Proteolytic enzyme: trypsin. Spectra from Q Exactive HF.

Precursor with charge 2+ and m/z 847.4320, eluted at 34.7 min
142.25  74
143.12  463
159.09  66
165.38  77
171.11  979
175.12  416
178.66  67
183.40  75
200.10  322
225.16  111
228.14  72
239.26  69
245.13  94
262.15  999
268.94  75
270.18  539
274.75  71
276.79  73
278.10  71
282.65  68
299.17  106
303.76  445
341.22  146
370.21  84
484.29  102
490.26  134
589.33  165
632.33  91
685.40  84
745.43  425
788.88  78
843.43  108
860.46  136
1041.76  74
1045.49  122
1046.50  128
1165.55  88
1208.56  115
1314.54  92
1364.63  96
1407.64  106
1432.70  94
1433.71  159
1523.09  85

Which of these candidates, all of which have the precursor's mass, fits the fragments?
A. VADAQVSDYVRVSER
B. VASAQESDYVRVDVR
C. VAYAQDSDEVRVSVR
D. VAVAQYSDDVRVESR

D: VAVAQYSDDVRVESR. Tally of matched b and y ions: 4 for A, 2 for B, 2 for C and 9 for D.

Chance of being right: 0.99
Assignments: 262.15 (y2+) | 171.11 (b2+) | 270.18 (b3+) | 143.12 (a2+) | 745.43 (y6+) | 175.12 (y1+) | 200.10 (int. AQ) | 1433.71 (b13+ M+1) | 341.22 (b4+) | 860.46 (y7+) | 490.26 (y4+) | 1046.50 (y9-NH3+ M+1) | 1045.49 (y9-NH3+) | 1208.56 (y10-NH3+) | 843.43 (y7-NH3+) | 299.17 (int. VAQ) | 1432.70 (b13+) | 245.13 (y2-NH3+) | 370.21 (int. AVAQ)